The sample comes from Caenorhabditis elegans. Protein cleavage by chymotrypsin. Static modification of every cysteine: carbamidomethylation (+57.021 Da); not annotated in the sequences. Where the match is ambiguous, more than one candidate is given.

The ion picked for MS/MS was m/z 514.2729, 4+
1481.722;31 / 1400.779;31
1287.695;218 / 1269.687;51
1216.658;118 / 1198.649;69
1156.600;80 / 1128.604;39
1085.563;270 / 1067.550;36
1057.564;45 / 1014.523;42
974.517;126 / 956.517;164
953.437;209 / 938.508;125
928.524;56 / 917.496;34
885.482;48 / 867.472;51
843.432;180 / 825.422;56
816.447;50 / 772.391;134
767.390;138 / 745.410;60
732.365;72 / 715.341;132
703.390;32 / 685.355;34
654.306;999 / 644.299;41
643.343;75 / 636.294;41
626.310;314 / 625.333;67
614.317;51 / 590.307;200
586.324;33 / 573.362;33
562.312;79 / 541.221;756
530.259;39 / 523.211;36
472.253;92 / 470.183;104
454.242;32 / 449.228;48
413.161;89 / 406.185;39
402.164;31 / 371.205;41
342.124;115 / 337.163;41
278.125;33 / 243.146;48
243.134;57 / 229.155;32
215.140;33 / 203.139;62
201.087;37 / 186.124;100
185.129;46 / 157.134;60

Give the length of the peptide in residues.
It has 22 residues.

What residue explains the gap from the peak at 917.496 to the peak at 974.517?
The residue mass of glycine (G) is 57.021, which matches the gap of 57.021.

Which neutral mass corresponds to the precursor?
(m/z − 1.00728) × 4 = 2053.062 Da.

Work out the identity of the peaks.
654.31 [b7], 541.22 [b6], 626.31 [a7], 1287.70 [y14], 590.31 [b7-CH4SO], 956.52 [y10-H2O], 767.39 [b8], 974.52 [y10], 1216.66 [y13], 342.12 [b3], 470.18 [b5], 186.12 [int. GK], 413.16 [b4], 732.37 [b17-H2O(2+)], 1198.65 [y13-H2O], 203.14 [y2], 745.41 [y7], 243.13 [int. IE], 1269.69 [y14-H2O], 816.45 [y8], 243.15 [int. GGK], 185.13 [y2-H2O], 636.29 [b7-H2O], 337.16 [int. HAGA], 406.19 [b5-CH4SO], 201.09 [int. EA], 523.21 [b6-H2O], 917.50 [y9], 215.14 [int. IE-CO], 278.13 [b3-CH4SO], 573.36 [y5], 703.39 [b8-CH4SO], 1481.72 [b17], 1400.78 [y15]

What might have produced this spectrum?
M(ox)GHAGAIIAGGKGTAGDKIEAL (confidence 98%)

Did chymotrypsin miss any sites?
None.

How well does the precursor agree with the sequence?
m/z (calc) = 514.2729; error = -0.1 ppm.

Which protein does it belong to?
Succinate--CoA ligase [ADP/GDP-forming] subunit alpha, mitochondrial (sucl-2, O02642), residues 276 to 297.

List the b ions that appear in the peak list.
b3, b4, b5, b6, b7, b8 and b17.